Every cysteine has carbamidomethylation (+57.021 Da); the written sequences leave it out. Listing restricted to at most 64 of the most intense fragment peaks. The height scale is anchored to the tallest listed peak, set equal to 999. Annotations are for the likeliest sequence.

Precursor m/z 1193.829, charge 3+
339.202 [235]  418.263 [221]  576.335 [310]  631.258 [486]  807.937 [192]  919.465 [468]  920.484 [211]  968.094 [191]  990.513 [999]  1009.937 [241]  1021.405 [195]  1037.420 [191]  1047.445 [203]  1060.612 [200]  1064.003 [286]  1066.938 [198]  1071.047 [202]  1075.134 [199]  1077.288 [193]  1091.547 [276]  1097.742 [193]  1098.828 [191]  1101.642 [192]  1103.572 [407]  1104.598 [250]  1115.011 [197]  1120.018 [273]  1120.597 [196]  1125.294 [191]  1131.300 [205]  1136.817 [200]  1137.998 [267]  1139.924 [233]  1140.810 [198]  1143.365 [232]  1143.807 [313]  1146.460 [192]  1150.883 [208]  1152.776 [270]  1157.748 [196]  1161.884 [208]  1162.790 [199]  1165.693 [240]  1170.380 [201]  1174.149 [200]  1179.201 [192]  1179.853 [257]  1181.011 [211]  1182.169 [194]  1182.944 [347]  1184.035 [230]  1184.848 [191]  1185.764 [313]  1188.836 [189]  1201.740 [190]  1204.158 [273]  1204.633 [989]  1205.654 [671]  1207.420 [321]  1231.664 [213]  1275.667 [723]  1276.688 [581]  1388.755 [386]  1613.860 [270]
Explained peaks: 418.263 y4; 576.335 y6; 919.465 y9; 990.513 y10; 1204.633 y12; 1275.667 y13; 1388.755 y14; 1613.860 y16; 631.258 b5; 1120.018 y21-H2O++; 339.202 internal PQL
Peptide call: HLS[+79.9663]NVSS[+79.9663]TGS[+79.9663]IDM[+15.9949]VDS[+79.9663]PQLATLADEVSASLAK
Confidence: speculative, 25%
Also possible: HLS[+79.9663]NVS[+79.9663]STGS[+79.9663]IDM[+15.9949]VDS[+79.9663]PQLATLADEVSASLAK (speculative, 15%); HLS[+79.9663]NVSST[+79.9663]GS[+79.9663]IDM[+15.9949]VDS[+79.9663]PQLATLADEVSASLAK (speculative, 10%); HLS[+79.9663]NVS[+79.9663]S[+79.9663]TGSIDM[+15.9949]VDS[+79.9663]PQLATLADEVSASLAK (speculative, 10%)
The site of the modification is ambiguous.
Observed mass: 3578.465 Da

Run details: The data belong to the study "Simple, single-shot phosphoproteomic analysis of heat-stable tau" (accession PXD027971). The study covers Macaca mulatta and Rattus norvegicus. Conditions of this sample: material: dorsolateral prefrontal cortex; time: 25.3 years of age; age group: aged; extract: heat-stable fraction, TiO2 phosphopeptide enrichment. Proteins were digested with trypsin. The spectra were recorded on Q Exactive.